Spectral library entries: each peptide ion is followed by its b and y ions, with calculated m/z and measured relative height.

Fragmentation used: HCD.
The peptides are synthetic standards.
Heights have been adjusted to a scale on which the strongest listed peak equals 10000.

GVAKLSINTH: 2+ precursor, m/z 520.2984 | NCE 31
156.077[10000] y1
157.097[4736] b2
228.134[1578] b3
257.124[3684] y2
356.229[1053] b4
371.167[2500] y3
406.735[4868] y7^2+
442.253[6577] y8^2+
469.313[3289] b5
484.251[1710] y4
491.788[526] y9^2+
556.345[1053] b6
571.283[7632] y5
684.367[10000] y6
783.472[658] b8
812.462[2632] y7
883.500[3157] y8
884.520[3027] b9

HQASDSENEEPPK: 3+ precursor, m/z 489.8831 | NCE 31
147.113[700] y1
244.166[2800] y2
266.125[2200] b2
313.630[200] b6^2+
337.162[1200] b3
341.218[10000] y3
424.194[900] b4
470.261[1000] y4
499.694[300] b9^2+
539.221[3701] b5
599.304[1000] y5
626.253[2200] b6
713.346[2900] y6
755.295[1600] b7
842.389[300] y7
869.338[700] b8
998.381[200] b9
1127.424[100] b10

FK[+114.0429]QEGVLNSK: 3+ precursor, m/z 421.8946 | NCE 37
147.113[2700] y1
234.145[8701] y2
259.640[200] b3^2+
324.161[400] b4^2+
348.188[7598] y3
390.214[1400] b2
461.272[10000] y4
518.272[2100] b3
560.340[1400] y5
617.362[2200] y6
647.315[300] b4
704.336[600] b5
746.404[500] y7
874.463[100] y8

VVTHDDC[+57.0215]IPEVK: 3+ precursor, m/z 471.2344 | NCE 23
147.113[300] y1
199.144[1200] b2
236.642[1600] y4^2+
246.181[1500] y2
334.156[200] b6^2+
414.171[1200] b7^2+
472.277[10000] y4
556.756[800] y9^2+
585.361[400] y5
607.280[9199] y10^2+
656.814[4800] y11^2+
667.305[300] b6
745.391[200] y6
827.335[5000] b7
940.419[800] b8
975.445[600] y8

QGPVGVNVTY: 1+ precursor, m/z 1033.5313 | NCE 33
186.087[3125] b2
283.129[6250] y2
382.197[3750] y3
439.230[4375] b5
496.240[1250] y4
538.298[10000] b6
652.330[5000] y6
751.398[4375] y7
848.451[6250] y8
852.457[3750] b9
905.473[1250] y9

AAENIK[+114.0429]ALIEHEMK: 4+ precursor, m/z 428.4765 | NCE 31
143.081[6099] b2
147.113[3501] y1
272.124[1300] b3
272.631[1500] y4^2+
278.153[3501] y2
337.152[400] y5^2+
386.167[2300] b4
393.694[3999] y6^2+
404.885[400] y9^3+
407.196[1899] y3
442.580[1000] y10^3+
450.236[3401] y7^2+
480.594[500] y11^3+
485.755[6099] y8^2+
499.251[2700] b5
544.255[6699] y4
606.824[5801] y9^2+
663.366[2600] y10^2+
673.297[10000] y5
720.387[2000] y11^2+
741.389[800] b6
786.381[10000] y6
899.466[3601] y7
970.503[4299] y8
1212.641[600] y9

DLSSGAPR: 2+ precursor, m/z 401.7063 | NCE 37
175.119[1100] y1
229.118[1600] b2
272.172[1600] y2
316.150[100] b3
343.209[600] y3
400.230[3201] y4
487.262[3799] y5
574.294[10000] y6